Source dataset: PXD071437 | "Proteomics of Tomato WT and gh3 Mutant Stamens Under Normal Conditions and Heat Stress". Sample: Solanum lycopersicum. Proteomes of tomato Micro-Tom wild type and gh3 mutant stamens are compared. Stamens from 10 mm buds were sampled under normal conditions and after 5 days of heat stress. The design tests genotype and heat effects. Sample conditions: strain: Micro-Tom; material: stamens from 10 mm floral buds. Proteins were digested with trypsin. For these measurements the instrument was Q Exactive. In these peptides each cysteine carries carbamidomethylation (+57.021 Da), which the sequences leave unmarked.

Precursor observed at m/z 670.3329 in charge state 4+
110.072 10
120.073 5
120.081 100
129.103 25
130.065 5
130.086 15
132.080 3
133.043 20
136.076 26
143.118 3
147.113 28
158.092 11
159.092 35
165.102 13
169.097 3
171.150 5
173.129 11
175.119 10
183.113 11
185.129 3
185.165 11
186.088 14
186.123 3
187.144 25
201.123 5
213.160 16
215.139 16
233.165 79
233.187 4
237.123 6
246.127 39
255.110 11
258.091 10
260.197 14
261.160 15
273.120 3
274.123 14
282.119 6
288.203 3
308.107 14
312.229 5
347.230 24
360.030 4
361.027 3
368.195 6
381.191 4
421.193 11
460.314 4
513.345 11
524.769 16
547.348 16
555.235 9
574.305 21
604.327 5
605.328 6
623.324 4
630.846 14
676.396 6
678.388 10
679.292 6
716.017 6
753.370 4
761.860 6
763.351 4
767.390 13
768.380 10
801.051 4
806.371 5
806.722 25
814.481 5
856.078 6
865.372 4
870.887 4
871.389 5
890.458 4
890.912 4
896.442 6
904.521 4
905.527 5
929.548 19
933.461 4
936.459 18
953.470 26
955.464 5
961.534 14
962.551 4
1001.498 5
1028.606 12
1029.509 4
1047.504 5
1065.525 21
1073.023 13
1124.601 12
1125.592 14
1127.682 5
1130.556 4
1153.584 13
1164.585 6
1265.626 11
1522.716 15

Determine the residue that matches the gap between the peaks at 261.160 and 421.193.
That is a gap of 160.033, so it matches cysteine (C) with carbamidomethylation (residue mass 160.031).

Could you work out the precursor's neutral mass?
2677.302 Da, i.e. (m/z − 1.00728) × 4.

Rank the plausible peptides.
LFCISGHVNKPCTVEEEMSISLK (firm, 99%)

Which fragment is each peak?
110.07: Imm-H
120.08: Imm-F
129.10: y_1-H2O
130.09: y_1-NH3
133.04: Imm-C(cam)
147.11: y_1
233.17: a_2
260.20: y_2
261.16: b_2
282.12: internal-SGH
347.23: y_3
381.19: internal-SGHV
421.19: b_3
460.31: y_4
547.35: y_5
678.39: y_6
753.37: y_20+++
761.86: y_13++
806.72: y_21+++
896.44: b_8-H2O
1029.51: y_18++
1047.50: y_9-H2O
1065.53: y_9
1073.02: y_19++
1164.59: y_10
1265.63: y_11
1522.72: y_13
Further peaks fit a co-eluting peptide: IVVVGAGSAGLGVLK/2 at m/z 670.42, with b_2 213.16, b_3 312.23, y_11 929.55, y_12 1028.61, y_13 1127.68